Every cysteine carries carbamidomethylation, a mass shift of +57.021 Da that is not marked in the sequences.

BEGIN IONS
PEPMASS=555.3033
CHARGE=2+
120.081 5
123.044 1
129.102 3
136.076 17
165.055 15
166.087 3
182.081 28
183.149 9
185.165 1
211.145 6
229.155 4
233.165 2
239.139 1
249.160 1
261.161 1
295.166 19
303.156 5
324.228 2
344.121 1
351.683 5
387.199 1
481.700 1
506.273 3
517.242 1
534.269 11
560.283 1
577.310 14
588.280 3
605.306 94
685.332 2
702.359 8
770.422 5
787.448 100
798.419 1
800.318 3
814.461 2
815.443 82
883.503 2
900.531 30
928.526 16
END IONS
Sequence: RETFAPILY (confident, 99%)
PTMs: none
Molecular formula: C53H80N12O14
Monoisotopic mass: 1108.5917 Da
Matched intensity: 91%
Cleavages seen: 6 of 8
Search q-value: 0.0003
Protein: Putative aldehyde dehydrogenase family 7 member A1 homolog (alh-9, P46562)
Stretches of unproven order: R1-T3
Fragment assignments: [(787.448, "a7"), (605.306, "b5"), (815.443, "b7"), (900.531, "a8"), (182.081, "y1"), (295.166, "y2"), (136.076, "imm. Y"), (928.526, "b8"), (577.310, "a5"), (534.269, "b4"), (183.149, "internal PI-28"), (702.359, "b6"), (211.145, "internal PI"), (303.156, "b5^2"), (120.081, "imm. F"), (351.683, "b6^2"), (588.280, "b5-17"), (506.273, "a4"), (324.228, "internal PIL"), (685.332, "b6-17"), (517.242, "b4-17"), (387.199, "b3"), (798.419, "b7-17")]

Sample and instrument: The sample under study is from Caenorhabditis elegans. Sample conditions: strain: syp-4::ha(ie29); gfp::cosa-1(meIs8); genotype: HA-tagged SYP-4, GFP-tagged COSA-1; material: meiotic nuclei from germline; time: young adult (48 hours after L1); medium: peptone-enriched nematode growth medium with E. coli OP50; treatment: bait: anti-HA antibody (SYP-4::HA); extract: anti-HA immunoprecipitation, in-gel digestion. Enzyme used for proteolysis: chymotrypsin.